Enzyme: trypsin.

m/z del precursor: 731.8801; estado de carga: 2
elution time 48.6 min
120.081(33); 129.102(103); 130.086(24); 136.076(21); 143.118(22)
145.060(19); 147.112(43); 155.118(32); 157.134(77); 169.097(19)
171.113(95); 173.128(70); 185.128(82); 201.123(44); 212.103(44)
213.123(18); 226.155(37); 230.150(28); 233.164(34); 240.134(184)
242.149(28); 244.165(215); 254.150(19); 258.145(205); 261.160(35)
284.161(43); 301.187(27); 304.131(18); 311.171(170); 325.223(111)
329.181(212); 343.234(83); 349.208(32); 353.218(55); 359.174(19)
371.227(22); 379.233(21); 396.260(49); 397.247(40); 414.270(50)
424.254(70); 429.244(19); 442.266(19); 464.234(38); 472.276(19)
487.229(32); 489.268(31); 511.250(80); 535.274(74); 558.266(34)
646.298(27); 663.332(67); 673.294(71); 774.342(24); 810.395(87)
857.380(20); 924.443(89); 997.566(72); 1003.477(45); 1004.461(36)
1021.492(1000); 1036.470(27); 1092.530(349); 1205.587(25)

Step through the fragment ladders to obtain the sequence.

The precursor at m/z 731.8801 with charge 2+ has a neutral mass of 1461.746 Da.

From the C-terminus, the y series, with water plus one proton (19.018) as its origin:
y1 147.112: +128.094 = K
y3 349.208: +202.096 = a gap that fits A + M, or T + T (order open)
y4 464.234: +115.026 = D
y5 535.274: +71.040 = A
y6 663.332: +128.058 = Q
y7 810.395: +147.063 = F
y8 924.443: +114.048 = N
y9 1021.492: +97.049 = P
y10 1092.530: +71.038 = A
Difference between MH+ and the last y ion: 370.22 = a stretch of undetermined residues

b ions read from the N-terminal end; the starting point is a proton (1.007):
b2 171.113: +170.106 = a gap that fits A + V, or G + L/I (order open)
b3 258.145: +87.032 = S
b4 371.227: +113.082 = L/I
b5 442.266: +71.039 = A

Sequence with mass gaps: [170.106]SLAPNFQAD[202.096]K. Each L may be isoleucine.

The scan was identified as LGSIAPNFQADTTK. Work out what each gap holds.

170.106 Da is LG, whose residues add up to 170.106.
202.096 Da is TT, whose residues add up to 202.095.
Calculated mass 1461.746 Da; observed 1461.746 Da.

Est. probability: 99%
Peak labels: 1021.492 (y9); 1092.530 (y10); 329.181 (int(GSIA)); 258.145 (b3); 240.134 (b3-H2O); 129.102 (y1-H2O); 171.113 (b2); 924.443 (y8); 810.395 (y7); 343.234 (a4); 185.128 (int(IA)); 511.250 (y9^2); 157.134 (int(IA-CO)); 535.274 (y5); 673.294 (int(PNFQAD)); 173.128 (int(SI-CO)); 424.254 (b5-H2O); 663.332 (y6); 353.218 (b4-H2O); 414.270 (a5); 1003.477 (y9-H2O); 201.123 (int(SI)); 212.103 (int(PN)); 147.112 (y1); 464.234 (y4); 1004.461 (y9-NH3); 558.266 (int(PNFQA)); 120.081 (F immonium); 487.229 (int(PNFQ)); 349.208 (y3); 230.150 (a3); 646.298 (y6-NH3); 130.086 (y1-NH3); 143.118 (a2); 371.227 (b4); 145.060 (int(GS)); 169.097 (int(AP)); 442.266 (b5)